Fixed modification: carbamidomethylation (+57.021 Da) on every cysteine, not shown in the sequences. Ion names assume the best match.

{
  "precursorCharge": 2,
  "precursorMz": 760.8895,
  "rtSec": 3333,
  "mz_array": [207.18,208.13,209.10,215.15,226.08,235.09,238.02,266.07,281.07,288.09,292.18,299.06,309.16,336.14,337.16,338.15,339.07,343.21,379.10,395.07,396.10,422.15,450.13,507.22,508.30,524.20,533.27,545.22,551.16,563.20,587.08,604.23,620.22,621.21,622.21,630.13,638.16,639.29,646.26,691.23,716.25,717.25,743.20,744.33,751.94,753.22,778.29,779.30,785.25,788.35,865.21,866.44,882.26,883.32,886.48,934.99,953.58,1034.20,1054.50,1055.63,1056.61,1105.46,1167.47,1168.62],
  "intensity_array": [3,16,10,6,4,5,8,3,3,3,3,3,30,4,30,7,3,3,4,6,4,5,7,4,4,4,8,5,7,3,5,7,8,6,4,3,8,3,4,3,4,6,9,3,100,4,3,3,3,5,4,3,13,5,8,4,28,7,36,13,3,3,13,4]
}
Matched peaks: b2-H2O 208.13, b2 226.08, b3-NH3 266.07, b4-H2O 336.14, b4-NH3 337.16, b5-NH3 450.13, y3-NH3 507.22, y3 524.20, b6-NH3 551.16, y4 638.16, prec-H2O++ 751.94, b8-NH3 753.22, y6 882.26, y7 953.58, y8 1054.50, y8 isotope 1055.63, y9 1167.47, y9 isotope 1168.62
Call: QPGALTAMLNWYR
Confidence: very high, 99%
Precursor mass error: +2.5 ppm | Intensity explained: 55% | Bond coverage: 7 of 12 | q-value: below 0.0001 | Protein: AB hydrolase superfamily protein YfhM (yfhM, O31581) | Residues: 199-211 | Measured neutral mass: 1519.764 Da | Order taken from the database: Q1-P2, G3-A4, M8-L9, W11-R13

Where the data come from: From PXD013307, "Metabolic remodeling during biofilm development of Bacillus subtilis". Source species: Bacillus subtilis subsp. subtilis NCIB 3610 = ATCC 6051 = DSM 10. Conditions of this sample: strain: NCIB 3610; material: pellicle biofilm cells; time: 28 h. Protein cleavage by trypsin. Fragmentation used: HCD. MS2 resolution: low (0.5 m/z tolerance).